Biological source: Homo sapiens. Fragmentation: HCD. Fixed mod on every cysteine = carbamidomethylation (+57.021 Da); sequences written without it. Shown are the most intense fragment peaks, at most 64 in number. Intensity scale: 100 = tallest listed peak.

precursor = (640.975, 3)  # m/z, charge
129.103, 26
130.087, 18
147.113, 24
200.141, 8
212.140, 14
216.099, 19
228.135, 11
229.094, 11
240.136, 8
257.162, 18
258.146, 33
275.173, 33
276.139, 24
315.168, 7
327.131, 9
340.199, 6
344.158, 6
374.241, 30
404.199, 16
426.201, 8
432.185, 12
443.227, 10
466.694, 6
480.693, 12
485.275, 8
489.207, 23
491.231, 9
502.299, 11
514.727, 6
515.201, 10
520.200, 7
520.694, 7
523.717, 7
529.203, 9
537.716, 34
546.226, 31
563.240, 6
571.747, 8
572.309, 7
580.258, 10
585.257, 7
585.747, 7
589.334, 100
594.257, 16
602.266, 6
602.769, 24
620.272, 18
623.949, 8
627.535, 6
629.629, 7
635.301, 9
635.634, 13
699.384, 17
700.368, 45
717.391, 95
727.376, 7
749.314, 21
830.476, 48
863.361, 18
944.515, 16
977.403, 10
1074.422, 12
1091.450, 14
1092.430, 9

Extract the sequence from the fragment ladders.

The neutral mass calculated from the precursor m/z 640.975 and charge 3+ is 1919.903 Da.

Series: y; read from: C-terminus; start: water plus a proton (19.018):
y1 147.113: +128.095 = K
y2 275.173: +128.060 = Q
y3 374.241: +99.068 = V
y4 502.299: +128.058 = Q
y5 589.334: +87.035 = S
y6 717.391: +128.057 = Q
y7 830.476: +113.085 = L/I
y8 944.515: +114.039 = N
Remaining mass between the last y ion and MH+: 976.40 = a gap, not read here

b ions: N-terminus first, starting mass one proton (1.007):
b2 276.139: +275.132 = maybe F + Q, or K + M(+15.99); order not shown
b3 404.199: +128.060 = Q
b4 491.231: +87.032 = S
b5 620.272: +129.041 = E
b6 749.314: +129.042 = E
b7 863.361: +114.047 = N
b8 977.403: +114.042 = N
b9 1091.450: +114.047 = N

That gives <gap 275.132>QSEENNNLQSQVQK; these steps do not settle the rest. L = Leu or Ile.

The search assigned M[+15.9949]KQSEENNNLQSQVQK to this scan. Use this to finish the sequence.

275.132: M[+15.9949]K, 275.130 by calculation
The whole peptide comes to 1919.901 Da, against 1919.903 measured.

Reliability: 0.99
Assigned peaks:
129.103	y1-H2O
130.087	y1-NH3
147.113	y1
200.141	int. NL-CO
212.140	b2-CH4SO
216.099	int. QS
228.135	int. NL
229.094	int. NN
257.162	y2-H2O
258.146	y2-NH3
275.173	y2
276.139	b2
315.168	int. SQV
340.199	b3-CH4SO
344.158	int. QSQ
374.241	y3
404.199	b3
432.185	b7²⁺
443.227	int. NLQS
480.693	b8-NH3²⁺
485.275	y4-NH3
489.207	b8²⁺
491.231	b4
502.299	y4
537.716	b9-NH3²⁺
546.226	b9²⁺
572.309	y5-NH3
589.334	y5
594.257	b10-NH3²⁺
602.266	b5-H2O
602.769	b10²⁺
620.272	b5
635.301	parent-NH3³⁺
635.634	parent-NH3³⁺ isotope
699.384	y6-H2O
700.368	y6-NH3
717.391	y6
749.314	b6
830.476	y7
863.361	b7
944.515	y8
977.403	b8
1074.422	b9-NH3
1091.450	b9